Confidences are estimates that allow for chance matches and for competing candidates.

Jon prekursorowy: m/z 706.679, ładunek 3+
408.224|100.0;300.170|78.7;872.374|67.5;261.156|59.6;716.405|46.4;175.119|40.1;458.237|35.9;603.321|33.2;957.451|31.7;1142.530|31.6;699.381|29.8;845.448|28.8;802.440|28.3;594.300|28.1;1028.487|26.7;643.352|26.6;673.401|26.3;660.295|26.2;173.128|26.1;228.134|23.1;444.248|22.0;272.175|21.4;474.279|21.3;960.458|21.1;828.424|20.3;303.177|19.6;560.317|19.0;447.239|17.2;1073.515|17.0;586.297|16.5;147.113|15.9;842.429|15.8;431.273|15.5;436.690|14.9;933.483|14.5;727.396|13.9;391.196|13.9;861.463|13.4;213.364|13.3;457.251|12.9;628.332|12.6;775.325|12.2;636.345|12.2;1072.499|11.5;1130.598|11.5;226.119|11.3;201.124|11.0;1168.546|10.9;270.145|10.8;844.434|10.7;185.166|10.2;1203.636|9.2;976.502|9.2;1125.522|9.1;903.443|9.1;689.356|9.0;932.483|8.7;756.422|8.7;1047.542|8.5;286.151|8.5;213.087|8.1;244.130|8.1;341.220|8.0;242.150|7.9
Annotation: 716.405 (y5) | 175.119 (y1) | 603.321 (y4) | 957.451 (b8) | 1142.530 (b10) | 699.381 (y5-NH3) | 845.448 (y6) | 1028.487 (b9) | 474.279 (y3) | 828.424 (y6-NH3) | 303.177 (y2) | 586.297 (y4-NH3) | 842.429 (b7) | 727.396 (b6) | 457.251 (y3-NH3) | 628.332 (b5) | 286.151 (y2-NH3)
Peptide call: KLQEEVDDANMELEK[Carbamyl]QR [90%]
PTMs: carbamylation on K15
Molecular formula: C86H144N26O34S
Monoisotopic mass: 2117.0059 Da
Intensity explained: 30%
Bond coverage: 12 of 16
Protein: Myosin motor domain-containing protein (DPMN_026642, A0A9D4RDQ0)
Protein positions: 1317-1333

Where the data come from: The sample derives from Dreissena polymorpha. The enzyme used for digestion was trypsin. The measurements were made on Q Exactive.